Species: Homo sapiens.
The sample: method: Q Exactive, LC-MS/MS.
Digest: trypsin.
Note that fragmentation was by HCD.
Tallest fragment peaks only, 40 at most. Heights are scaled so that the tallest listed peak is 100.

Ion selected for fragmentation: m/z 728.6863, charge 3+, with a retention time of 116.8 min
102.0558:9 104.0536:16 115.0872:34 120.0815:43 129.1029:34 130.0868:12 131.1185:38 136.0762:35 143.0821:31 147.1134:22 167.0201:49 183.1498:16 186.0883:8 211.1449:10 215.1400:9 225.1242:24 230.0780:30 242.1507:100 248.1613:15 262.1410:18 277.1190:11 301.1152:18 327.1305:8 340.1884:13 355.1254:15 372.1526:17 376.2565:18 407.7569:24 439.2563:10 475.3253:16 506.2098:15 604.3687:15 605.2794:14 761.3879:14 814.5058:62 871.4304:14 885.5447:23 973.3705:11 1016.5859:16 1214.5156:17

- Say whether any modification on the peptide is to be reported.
  No modification to report.

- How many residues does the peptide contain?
  The peptide is 20 residues long.

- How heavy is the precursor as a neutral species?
  Take the m/z, subtract 1.00728, multiply what remains by 3, and you get 2183.037 Da.

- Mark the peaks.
  102.0558 (E immonium), 104.0536 (M immonium), 115.0872 (a2), 120.0815 (F immonium), 129.1029 (y1-H2O), 130.0868 (y1-NH3), 136.0762 (Y immonium), 143.0821 (b2), 147.1134 (y1), 183.1498 (internal PI-CO), 186.0883 (internal AN), 211.1449 (internal PI), 230.0780 (internal ND), 248.1613 (y2), 301.1152 (internal AND), 340.1884 (internal PIE), 355.1254 (b4-NH3), 372.1526 (b4), 376.2565 (y3), 407.7569 (y7++), 439.2563 (internal PIEV), 475.3253 (y4), 604.3687 (y5), 761.3879 (y13++), 814.5058 (y7), 871.4304 (y15++), 885.5447 (y8), 1016.5859 (y9)

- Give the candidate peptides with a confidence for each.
  1) AANDAGYFNDEMAPIEVKTK - very strong

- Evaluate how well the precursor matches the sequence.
  The error is +7.6 ppm, given a calculated m/z of 728.6808.